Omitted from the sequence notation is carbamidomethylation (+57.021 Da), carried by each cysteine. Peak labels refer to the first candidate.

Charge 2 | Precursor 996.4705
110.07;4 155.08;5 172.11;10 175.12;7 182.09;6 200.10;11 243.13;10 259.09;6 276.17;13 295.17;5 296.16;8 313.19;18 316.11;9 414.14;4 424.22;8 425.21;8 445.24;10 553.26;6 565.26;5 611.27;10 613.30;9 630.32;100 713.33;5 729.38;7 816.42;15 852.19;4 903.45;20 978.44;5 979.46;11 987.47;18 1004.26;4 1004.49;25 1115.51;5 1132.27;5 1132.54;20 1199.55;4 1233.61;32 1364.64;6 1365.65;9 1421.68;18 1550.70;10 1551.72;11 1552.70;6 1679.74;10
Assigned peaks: 175.12 y1 +R, 276.17 y2 +T, 630.32 y5 +PQE, 729.38 y6 +V, 816.42 y7 +S, 903.45 y8 +S, 1004.49 y9 +T, 1233.61 y11 +TQ, 1364.64 y12 +M, 1421.68 y13 +G, 1550.70 y14 +E, 1679.74 y15 +E, 200.10 b2 +QA, 313.19 b3 +L, 613.30 y5-NH3, 1115.51 y10-NH3, 182.09 b2-H2O, 295.17 b3-H2O, 296.16 b3-NH3, 424.22 b4-H2O, 425.21 b4-NH3, 553.26 b5-H2O, 611.27 b6-NH3, 172.11 a2, 987.47 prec-H2O 2+, 243.13 LE internal, 259.09 EE internal, 316.11 EEG internal, 1365.65 y12 isotope
First choice: QALEEGMTQTSSVPQETR, 99%
Chemical formula: C80H134N24O33S | Calculated monoisotopic mass: 1990.9266 Da | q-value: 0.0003 | Precursor neutral mass: 1990.926 Da

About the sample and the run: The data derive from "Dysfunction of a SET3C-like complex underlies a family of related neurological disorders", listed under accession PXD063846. Sampled organism(s): Mus musculus. Sample details: strain: Flp-In T-REx 293; material: cells; genotype: TBLR1 knockout; treatment: bait: wild-type TBLR1-mCherry. Digestion was done with trypsin. Acquired with HCD fragmentation.